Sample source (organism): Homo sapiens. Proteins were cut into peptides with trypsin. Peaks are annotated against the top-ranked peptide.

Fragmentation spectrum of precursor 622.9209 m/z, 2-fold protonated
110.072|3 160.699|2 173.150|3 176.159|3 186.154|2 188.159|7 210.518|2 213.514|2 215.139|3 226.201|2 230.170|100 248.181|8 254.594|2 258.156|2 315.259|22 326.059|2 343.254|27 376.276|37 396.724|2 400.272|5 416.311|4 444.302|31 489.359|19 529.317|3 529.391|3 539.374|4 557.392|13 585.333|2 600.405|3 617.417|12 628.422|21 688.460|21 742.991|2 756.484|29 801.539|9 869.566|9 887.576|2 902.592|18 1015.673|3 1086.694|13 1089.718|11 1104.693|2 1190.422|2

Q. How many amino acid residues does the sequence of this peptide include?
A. It contains 7 residues.

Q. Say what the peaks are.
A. 376.276 y1+ +K(+229.16); 489.359 y2+ +I; 617.417 y3+ +Q; 688.460 y4+ +A; 801.539 y5+ +I; 902.592 y6+ +T; 343.254 b1+ +(+229.16)-L; 444.302 b2+ +T; 557.392 b3+ +I; 628.422 b4+ +A; 756.484 b5+ +Q; 869.566 b6+ +I; 539.374 b3-H2O+; 315.259 a1+; 416.311 a2+; 529.391 a3+; 215.139 internal TI; 230.170 cleaved tag

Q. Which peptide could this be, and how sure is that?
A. (+229.16)-LTIAQIK(+229.16) (confidence 0.99)